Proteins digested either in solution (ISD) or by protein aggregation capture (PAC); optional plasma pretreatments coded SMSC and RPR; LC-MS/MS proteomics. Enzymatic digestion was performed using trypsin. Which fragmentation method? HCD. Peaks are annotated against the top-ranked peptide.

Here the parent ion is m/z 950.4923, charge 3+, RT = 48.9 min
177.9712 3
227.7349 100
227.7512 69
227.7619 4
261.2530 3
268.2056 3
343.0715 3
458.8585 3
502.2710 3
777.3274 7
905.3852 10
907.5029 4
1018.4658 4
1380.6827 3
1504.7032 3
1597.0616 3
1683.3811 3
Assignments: 777.3274 [y7], 905.3852 [y9], 1018.4658 [y10], 502.2710 [b5]
Ranking: {"MVVTAVGVNSQTGIIFTLLGAGGEEEEK": "60%", "something else": "40%"}
Neutral mass: 2848.455 Da